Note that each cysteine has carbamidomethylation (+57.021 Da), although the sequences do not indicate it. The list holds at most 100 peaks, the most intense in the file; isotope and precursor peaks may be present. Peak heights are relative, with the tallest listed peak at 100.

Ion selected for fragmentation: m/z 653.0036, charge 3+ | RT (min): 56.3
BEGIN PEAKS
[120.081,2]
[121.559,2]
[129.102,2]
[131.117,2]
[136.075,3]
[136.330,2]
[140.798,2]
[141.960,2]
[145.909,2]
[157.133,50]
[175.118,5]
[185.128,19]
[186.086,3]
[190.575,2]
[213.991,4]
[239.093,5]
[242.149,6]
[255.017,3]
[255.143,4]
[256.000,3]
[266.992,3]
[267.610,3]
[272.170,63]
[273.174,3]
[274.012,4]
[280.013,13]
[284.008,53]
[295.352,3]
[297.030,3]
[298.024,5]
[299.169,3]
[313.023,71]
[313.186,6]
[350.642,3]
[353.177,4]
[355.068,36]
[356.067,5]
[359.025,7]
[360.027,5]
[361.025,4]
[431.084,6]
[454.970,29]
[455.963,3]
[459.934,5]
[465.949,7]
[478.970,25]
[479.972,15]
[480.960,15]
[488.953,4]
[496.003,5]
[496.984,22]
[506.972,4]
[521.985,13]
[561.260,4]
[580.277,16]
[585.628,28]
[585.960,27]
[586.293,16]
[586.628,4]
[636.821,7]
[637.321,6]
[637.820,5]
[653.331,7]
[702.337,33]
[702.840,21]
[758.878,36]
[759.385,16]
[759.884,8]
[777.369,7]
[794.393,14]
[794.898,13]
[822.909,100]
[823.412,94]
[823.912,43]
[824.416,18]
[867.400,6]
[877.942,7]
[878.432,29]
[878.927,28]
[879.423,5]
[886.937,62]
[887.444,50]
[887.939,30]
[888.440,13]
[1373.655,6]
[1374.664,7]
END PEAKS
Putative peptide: ALQGALMIYFYREEPR, probability 0.99
Elemental formula: C90H137N23O24S
Error: -1.9 ppm
Backbone bonds with an ion: 9 of 15
Taxon: Homo sapiens
Order not fixed by the main ion series: A1-L2, Y9-E14
Fragment assignments: F immonium (120.081), Y immonium (136.075), a2+ (157.133), y1+ (175.118), b2+ (185.128), internal QG (186.086), internal LQ (242.149), y2-NH3+ (255.143), y2+ (272.170), y2+ M+1 (273.174), internal LQG (299.169), b3+ (313.186), b4-NH3+ (353.177), y8++ (580.277), y9++ (636.821), y9++ M+1 (637.321), y9++ M+2 (637.820), y10++ (702.337), y10++ M+1 (702.840), y11++ (758.878), y11++ M+1 (759.385), y11++ M+2 (759.884), y12++ (794.393), y12++ M+1 (794.898), y13++ (822.909), y13++ M+1 (823.412), y13++ M+2 (823.912), y13++ M+3 (824.416), y14-H2O++ (877.942), y14-NH3++ (878.432), y14-NH3++ M+1 (878.927), y14-NH3++ M+2 (879.423), y14++ (886.937), y14++ M+1 (887.444), y14++ M+2 (887.939), y14++ M+3 (888.440)

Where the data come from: Origin (species): Homo sapiens. The proteins underwent trypsin digestion. The fragments were produced by HCD.